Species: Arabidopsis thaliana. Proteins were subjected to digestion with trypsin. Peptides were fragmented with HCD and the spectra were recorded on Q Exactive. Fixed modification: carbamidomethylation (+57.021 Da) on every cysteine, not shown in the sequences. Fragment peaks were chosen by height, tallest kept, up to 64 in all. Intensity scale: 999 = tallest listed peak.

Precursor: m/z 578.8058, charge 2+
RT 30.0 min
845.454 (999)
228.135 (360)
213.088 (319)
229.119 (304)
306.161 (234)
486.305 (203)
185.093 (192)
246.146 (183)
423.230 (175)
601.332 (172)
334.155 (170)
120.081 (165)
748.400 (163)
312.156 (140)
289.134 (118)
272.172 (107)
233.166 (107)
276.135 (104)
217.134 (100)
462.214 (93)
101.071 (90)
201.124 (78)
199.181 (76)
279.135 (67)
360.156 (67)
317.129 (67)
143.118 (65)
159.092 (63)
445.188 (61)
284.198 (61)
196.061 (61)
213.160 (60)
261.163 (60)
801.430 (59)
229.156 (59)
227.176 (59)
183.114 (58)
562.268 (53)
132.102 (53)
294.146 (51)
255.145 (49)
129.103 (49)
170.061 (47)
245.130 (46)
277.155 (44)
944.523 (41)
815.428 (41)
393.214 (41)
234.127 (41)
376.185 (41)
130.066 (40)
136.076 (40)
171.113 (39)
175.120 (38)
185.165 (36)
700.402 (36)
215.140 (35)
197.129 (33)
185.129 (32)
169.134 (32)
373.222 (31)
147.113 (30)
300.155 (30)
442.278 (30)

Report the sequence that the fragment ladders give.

Precursor: m/z 578.8058; charge: 2+; neutral mass: 1155.597 Da.

y series, C-terminal end first, starting from the mass of water plus a proton (19.018):
y1 175.120: +156.102 = R
y2 272.172: +97.052 = P
y3 373.222: +101.050 = T
y4 486.305: +113.083 = L/I
y5 601.332: +115.027 = D
y6 748.400: +147.068 = F
y7 845.454: +97.054 = P
y8 944.523: +99.069 = V
Difference between MH+ and the last y ion: 212.08 = a gap (could be D + P, in either order)

b fragments, read from the N-terminus, starting with one proton (1.007):
b2 213.088: +212.081 = a gap (could be D + P, in either order)
b3 312.156: +99.068 = V

Result: (212.081 Da)VPFDLTPR, incomplete where a mass is shown. Mass does not tell L from I, so L stands for either.

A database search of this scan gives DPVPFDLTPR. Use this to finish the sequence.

212.081: DP, 212.080 by calculation
The whole peptide comes to 1155.592 Da, against 1155.597 measured.

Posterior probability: 99%
Annotated peaks:
ion	m/z
immonium F	120.081
internal PV-CO	169.134
y(1)	175.120
a(2)	185.093
internal PV	197.129
internal DL-CO	201.124
b(2)	213.088
internal LT	215.140
internal PF-CO	217.134
internal DL	229.119
internal PF	245.130
y(2)-NH3	255.145
y(2)	272.172
b(3)-H2O	294.146
b(3)	312.156
internal PFD	360.156
y(3)	373.222
internal FDL	376.185
y(7)^2	423.230
y(4)	486.305
y(5)	601.332
y(6)	748.400
y(7)	845.454
y(8)	944.523